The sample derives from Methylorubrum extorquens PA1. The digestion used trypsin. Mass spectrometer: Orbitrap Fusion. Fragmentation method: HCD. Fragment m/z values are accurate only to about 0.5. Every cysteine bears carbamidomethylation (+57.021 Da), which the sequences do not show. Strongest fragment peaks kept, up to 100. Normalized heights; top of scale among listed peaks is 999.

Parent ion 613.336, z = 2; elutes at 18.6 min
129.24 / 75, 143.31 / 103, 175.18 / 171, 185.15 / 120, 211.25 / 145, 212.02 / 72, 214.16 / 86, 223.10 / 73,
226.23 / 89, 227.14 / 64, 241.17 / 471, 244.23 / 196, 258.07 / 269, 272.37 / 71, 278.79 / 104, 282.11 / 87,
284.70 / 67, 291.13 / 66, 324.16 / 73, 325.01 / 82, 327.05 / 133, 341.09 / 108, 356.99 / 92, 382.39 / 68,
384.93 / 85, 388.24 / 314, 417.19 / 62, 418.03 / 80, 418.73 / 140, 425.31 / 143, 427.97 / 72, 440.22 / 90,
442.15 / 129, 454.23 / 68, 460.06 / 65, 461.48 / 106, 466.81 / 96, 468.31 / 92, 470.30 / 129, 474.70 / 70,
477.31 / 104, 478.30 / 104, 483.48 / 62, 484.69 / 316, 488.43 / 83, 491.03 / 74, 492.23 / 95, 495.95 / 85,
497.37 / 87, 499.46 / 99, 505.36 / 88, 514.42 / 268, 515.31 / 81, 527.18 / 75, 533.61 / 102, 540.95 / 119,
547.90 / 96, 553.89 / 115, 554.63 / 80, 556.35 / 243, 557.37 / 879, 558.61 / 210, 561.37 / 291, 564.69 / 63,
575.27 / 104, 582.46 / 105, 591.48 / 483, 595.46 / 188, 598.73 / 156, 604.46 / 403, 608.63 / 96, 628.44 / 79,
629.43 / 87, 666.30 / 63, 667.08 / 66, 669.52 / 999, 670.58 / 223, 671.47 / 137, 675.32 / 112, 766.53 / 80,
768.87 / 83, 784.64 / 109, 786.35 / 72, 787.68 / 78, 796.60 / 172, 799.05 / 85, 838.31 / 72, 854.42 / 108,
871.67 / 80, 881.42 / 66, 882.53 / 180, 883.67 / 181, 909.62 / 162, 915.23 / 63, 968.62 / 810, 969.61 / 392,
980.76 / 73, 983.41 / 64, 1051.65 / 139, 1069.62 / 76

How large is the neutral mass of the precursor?
M = (m/z − 1.00728) × 2 = 1224.657 Da.

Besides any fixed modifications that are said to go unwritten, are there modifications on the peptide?
No, nothing to report.

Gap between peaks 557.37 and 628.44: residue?
Spacing 71.07 -> alanine (A), residue mass 71.04.

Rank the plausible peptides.
TRPSDAPAIAAR - 0.99

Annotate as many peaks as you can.
175.18 y1
241.17 b2-NH3
425.31 b4-NH3
483.48 y5-H2O
484.69 y10 2+
557.37 b5
604.46 parent-H2O 2+
628.44 b6
669.52 y7
670.58 y7 iso1
766.53 y8-H2O
784.64 y8
796.60 b8
871.67 y9
909.62 b9
968.62 y10
969.61 y10 iso1
980.76 b10
1051.65 b11

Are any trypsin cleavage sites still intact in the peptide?
No.

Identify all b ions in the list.
b5, b6, b8, b9, b10 and b11.